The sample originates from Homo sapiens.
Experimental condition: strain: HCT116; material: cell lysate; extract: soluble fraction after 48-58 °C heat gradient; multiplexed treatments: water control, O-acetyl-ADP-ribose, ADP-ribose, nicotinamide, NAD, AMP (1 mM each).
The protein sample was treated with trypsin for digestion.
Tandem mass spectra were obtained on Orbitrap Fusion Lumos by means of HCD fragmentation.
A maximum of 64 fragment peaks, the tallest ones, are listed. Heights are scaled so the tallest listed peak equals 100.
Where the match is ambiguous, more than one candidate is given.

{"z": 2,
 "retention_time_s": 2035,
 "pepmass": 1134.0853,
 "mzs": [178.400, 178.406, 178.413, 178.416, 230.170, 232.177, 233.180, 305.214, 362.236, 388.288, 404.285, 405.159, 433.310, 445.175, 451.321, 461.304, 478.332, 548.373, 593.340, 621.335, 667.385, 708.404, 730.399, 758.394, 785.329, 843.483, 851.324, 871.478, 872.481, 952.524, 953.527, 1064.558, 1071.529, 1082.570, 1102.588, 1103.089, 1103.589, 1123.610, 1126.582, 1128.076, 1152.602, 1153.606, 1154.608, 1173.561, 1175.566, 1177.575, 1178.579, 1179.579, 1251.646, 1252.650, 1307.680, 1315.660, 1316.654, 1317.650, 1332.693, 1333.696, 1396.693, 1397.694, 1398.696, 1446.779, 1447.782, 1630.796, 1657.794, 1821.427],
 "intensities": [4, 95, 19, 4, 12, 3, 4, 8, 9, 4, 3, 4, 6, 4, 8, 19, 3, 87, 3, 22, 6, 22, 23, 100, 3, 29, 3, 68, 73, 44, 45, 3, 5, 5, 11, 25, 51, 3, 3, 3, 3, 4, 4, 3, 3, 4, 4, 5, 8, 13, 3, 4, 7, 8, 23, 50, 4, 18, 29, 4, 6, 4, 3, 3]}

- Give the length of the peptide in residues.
  Residue count: 14.

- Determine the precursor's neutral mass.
  The calculation (m/z − 1.00728) × 2 returns 2266.156 Da.

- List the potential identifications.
  (tmtpro)-GVC(cam)HIPM(ox)AEPFC(cam)PK(tmtpro) - confident, 99%

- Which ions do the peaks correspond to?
  305.21: cleaved tag
362.24: b1
405.16: int. PFC(cam)
433.31: a2
445.18: int. PM(ox)AE
451.32: y1
461.30: b2
548.37: y2
593.34: a3
621.34: b3
708.40: y3
730.40: a4
758.39: b4
843.48: a5
871.48: b5
872.48: b5 isotope
952.52: y5
953.53: y5 isotope
1152.60: y7
1153.61: y7 isotope
1154.61: y7 2nd isotope
1251.65: b9-CH4SO
1332.69: y9-CH4SO
1396.69: y9

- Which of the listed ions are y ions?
  y1, y2, y3, y5, y7 and y9.

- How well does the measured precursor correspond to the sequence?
  Using the theoretical m/z of 1134.0852, one obtains an error of +0.1 ppm.

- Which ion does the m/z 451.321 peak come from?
  For m/z 451.321, the assignment is y1: the last residue (K), charge 1+.

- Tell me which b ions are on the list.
  b1, b2, b3, b4 and b5.